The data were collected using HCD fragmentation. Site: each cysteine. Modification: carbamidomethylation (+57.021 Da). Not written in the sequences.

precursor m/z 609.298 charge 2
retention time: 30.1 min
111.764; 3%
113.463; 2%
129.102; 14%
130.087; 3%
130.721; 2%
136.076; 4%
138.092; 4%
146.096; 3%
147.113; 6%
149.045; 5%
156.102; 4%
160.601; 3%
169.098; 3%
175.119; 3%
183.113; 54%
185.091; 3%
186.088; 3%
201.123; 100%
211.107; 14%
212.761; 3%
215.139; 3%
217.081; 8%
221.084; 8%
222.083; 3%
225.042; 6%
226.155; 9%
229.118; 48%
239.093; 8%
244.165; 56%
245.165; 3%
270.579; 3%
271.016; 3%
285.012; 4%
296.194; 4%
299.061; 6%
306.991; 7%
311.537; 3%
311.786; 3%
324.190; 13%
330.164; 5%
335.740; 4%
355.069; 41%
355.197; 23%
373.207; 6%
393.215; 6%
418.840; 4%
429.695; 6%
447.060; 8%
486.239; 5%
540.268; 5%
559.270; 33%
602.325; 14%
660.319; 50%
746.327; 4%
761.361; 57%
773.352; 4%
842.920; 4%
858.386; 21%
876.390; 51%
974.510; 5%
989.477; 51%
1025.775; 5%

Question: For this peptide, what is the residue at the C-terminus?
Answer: Lysine (K)

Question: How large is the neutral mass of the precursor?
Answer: That works out to 1216.581 Da: (m/z − 1.00728) × 2.

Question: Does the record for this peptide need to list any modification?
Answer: No reportable modification.

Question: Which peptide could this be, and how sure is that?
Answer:
1) EVLDTTGEEPK 99%

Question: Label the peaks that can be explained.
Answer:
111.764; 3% ?
113.463; 2% ?
129.102; 14% y1-H2O
130.087; 3% y1-NH3
130.721; 2% ?
136.076; 4% ?
138.092; 4% ?
146.096; 3% ?
147.113; 6% y1
149.045; 5% ?
156.102; 4% ?
160.601; 3% ?
169.098; 3% ?
175.119; 3% ?
183.113; 54% ?
185.091; 3% ?
186.088; 3% ?
201.123; 100% a2
211.107; 14% b2-H2O
212.761; 3% ?
215.139; 3% ?
217.081; 8% internal DT
221.084; 8% ?
222.083; 3% ?
225.042; 6% ?
226.155; 9% y2-H2O
229.118; 48% b2
239.093; 8% ?
244.165; 56% y2
245.165; 3% ?
270.579; 3% ?
271.016; 3% ?
285.012; 4% ?
296.194; 4% ?
299.061; 6% ?
306.991; 7% ?
311.537; 3% ?
311.786; 3% ?
324.190; 13% b3-H2O
330.164; 5% internal LDT
335.740; 4% ?
355.069; 41% ?
355.197; 23% y3-H2O
373.207; 6% y3
393.215; 6% ?
418.840; 4% ?
429.695; 6% y8-H2O 2+
447.060; 8% ?
486.239; 5% y9-H2O 2+
540.268; 5% b5-H2O
559.270; 33% y5
602.325; 14% ?
660.319; 50% y6
746.327; 4% ?
761.361; 57% y7
773.352; 4% ?
842.920; 4% ?
858.386; 21% y8-H2O
876.390; 51% y8
974.510; 5% ?
989.477; 51% y9
1025.775; 5% ?

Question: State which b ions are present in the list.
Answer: b2.

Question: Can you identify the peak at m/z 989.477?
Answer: Ion y9 is the peak at m/z 989.477: the last 9 residues (LDTTGEEPK), charge 1+.

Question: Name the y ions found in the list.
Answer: y1, y2, y3, y5, y6, y7, y8 and y9.